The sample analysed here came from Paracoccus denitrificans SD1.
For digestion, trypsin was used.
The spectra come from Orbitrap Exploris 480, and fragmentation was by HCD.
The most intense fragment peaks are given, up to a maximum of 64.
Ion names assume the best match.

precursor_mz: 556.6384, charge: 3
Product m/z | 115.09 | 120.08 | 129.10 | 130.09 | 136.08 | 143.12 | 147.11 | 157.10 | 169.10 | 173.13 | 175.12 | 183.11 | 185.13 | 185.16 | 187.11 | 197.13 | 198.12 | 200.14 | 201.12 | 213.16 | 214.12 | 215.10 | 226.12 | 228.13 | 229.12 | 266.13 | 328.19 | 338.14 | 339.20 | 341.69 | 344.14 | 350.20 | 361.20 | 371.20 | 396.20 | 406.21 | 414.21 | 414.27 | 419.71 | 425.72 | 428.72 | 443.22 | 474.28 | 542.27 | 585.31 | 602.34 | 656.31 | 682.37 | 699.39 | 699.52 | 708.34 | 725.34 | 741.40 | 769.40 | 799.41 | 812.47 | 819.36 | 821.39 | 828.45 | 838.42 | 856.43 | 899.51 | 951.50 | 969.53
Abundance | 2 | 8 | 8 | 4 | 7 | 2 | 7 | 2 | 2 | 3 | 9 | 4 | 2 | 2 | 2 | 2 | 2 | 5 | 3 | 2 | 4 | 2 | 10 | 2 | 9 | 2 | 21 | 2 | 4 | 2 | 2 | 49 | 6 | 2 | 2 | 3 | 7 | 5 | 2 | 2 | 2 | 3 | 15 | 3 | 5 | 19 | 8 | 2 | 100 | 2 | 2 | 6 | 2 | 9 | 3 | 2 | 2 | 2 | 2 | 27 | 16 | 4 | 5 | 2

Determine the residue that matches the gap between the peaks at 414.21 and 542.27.
With a residue mass of 128.06, glutamine (Q) matches the gap of 128.06.

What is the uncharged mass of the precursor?
1666.893 Da = 3 × (m/z − 1.00728).

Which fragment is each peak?
Imm-Y = 136.08; internal-LS-CO = 173.13; y1 = 175.12; internal-LS-H2O = 183.11; internal-PQ-CO = 198.12; internal-LS = 201.12; internal-PQ = 226.12; internal-GGL = 228.13; internal-HQ = 266.13; internal-LPQ = 339.20; y5-NH3++ = 341.69; y5++ = 350.20; y2 = 361.20; b3-H2O = 396.20; b3 = 414.21; b8-H2O++ = 419.71; b8++ = 428.72; y3 = 474.28; b4 = 542.27; y4-NH3 = 585.31; y4 = 602.34; b6 = 656.31; y5-NH3 = 682.37; y5 = 699.39; a7 = 741.40; b7 = 769.40; y6 = 812.47; b8-H2O = 838.42; b8 = 856.43; y7 = 899.51; b9-H2O = 951.50

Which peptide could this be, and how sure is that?
1. LYHQGGLSLPQLWR, near certain, 99%

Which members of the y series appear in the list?
y1, y2, y3, y4, y5, y6 and y7.

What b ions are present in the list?
b3, b4, b6, b7 and b8.

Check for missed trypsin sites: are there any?
Count: 0.

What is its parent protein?
Dihydroorotase (Pden_2554, A1B547), residues 336 to 349.